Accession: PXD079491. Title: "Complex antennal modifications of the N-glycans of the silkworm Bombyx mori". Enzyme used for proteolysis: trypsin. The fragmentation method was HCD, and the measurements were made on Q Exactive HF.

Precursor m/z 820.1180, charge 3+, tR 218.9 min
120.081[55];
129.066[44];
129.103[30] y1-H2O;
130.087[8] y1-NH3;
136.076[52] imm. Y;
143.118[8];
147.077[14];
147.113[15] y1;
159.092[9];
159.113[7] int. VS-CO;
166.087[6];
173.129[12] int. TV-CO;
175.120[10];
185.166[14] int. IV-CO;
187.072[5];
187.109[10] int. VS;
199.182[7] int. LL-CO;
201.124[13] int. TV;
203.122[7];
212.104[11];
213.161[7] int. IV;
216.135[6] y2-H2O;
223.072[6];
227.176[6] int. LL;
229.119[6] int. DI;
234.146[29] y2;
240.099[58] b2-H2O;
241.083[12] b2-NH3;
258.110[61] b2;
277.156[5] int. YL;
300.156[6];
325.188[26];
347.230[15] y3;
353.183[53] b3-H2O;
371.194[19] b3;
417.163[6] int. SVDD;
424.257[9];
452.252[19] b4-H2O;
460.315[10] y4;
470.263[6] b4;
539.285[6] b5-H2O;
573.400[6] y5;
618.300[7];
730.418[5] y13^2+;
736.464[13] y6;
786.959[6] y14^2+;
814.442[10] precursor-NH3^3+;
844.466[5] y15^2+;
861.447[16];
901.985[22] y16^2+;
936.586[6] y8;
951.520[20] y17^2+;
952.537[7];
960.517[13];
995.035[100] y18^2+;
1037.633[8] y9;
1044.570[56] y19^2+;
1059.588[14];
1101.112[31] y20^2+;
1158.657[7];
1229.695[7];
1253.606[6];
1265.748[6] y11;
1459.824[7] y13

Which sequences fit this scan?
EQIVSVDDIGHDLTTVYLLISK (very high)